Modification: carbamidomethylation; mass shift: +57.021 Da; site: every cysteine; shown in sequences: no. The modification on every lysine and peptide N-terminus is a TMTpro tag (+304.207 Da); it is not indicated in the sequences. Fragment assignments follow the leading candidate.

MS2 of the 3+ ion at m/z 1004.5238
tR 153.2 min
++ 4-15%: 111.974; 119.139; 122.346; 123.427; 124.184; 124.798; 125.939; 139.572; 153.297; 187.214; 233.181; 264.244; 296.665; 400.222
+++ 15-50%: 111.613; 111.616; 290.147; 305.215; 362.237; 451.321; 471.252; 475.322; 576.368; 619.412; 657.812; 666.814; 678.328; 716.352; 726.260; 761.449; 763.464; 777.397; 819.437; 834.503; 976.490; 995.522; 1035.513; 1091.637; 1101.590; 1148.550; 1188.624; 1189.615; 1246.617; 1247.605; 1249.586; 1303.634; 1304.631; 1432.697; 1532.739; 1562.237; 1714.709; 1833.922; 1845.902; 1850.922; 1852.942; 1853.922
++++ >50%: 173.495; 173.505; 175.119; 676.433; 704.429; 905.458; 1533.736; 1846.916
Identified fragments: 451.321: y1 +K, 619.412: y3 +PA, 676.433: y4 +G, 763.464: y5 +S, 834.503: y6 +A, 1091.637: y9 +GTV, 678.328: b3 +EDE, 777.397: b4 +V, 905.458: b5 +Q, 976.490: b6 +A, 1148.550: b8 +GD, 1249.586: b9 +T, 305.215: whole tag
Assignment: EDEVQAGDTTVEDQVGTVASGPAK
ID confidence: highly likely, 90%
Other candidates: nothing close
Modifications: only the fixed ones | Theoretical neutral mass: 3010.5228 Da | Precursor mass error: +8.9 ppm | Matched intensity: 24% | Backbone bonds with an ion: 12 of 23 | Protein match: Leucine-rich repeat flightless-interacting protein 1 (Lrrfip1, Q3UZ39) | Residues: 409-432 | Protein's organism: Mus musculus | Precursor neutral mass: 3010.550 Da | Residues the ladder does not order: E1-E3, G7-D8, T10-V15, G16-V18, P22-A23
Further peaks fit a co-eluting peptide: GITQGPNESPSAFLER [z=2] - 175.119: y1, 475.322: b2, 576.368: b3, 704.429: b4, 761.449: b5, 819.437: y7, 1035.513: y9, 1101.590: b8, 1188.624: b9, 1246.617: y11, 1303.634: y12, 1532.739: y14

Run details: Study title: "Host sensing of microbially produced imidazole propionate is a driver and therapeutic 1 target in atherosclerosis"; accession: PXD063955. The origin of the sample is Mus musculus. Protein digestion was performed with trypsin. Which instrument and fragmentation? Orbitrap Fusion and HCD.